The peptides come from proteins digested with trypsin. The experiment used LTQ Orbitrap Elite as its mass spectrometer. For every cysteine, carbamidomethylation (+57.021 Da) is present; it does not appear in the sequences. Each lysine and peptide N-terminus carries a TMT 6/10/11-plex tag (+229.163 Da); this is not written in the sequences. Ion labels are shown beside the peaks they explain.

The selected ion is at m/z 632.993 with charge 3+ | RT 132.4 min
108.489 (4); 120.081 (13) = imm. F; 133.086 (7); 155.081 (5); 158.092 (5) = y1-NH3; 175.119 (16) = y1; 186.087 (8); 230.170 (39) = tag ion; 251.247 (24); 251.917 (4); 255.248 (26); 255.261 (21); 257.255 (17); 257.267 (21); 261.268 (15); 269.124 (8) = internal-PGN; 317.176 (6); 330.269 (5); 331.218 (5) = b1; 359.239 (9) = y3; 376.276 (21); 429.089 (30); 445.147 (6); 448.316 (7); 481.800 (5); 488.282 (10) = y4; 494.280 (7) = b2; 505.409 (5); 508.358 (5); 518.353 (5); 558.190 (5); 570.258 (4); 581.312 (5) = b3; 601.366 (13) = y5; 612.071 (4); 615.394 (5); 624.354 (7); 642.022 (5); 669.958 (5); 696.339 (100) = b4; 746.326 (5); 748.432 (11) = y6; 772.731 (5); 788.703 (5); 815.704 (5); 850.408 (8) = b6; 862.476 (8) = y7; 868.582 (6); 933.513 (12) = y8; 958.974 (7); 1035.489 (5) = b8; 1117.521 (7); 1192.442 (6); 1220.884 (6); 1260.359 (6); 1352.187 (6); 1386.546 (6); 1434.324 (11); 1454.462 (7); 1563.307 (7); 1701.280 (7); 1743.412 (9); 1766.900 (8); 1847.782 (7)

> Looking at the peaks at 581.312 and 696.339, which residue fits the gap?
The residue mass of aspartate (D) is 115.027, which matches the gap of 115.027.

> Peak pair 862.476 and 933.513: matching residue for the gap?
The match is alanine (A): gap 71.037, residue mass 71.037.

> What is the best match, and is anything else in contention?
TYSDPGNANFLEAIR
Confidence: 0.99

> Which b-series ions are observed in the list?
b1, b2, b3, b4, b6 and b8.

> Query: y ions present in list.
y1, y3, y4, y5, y6, y7 and y8.

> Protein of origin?
NSFL1 cofactor p47 (A0A3Q2E0T4), residues 201 to 215.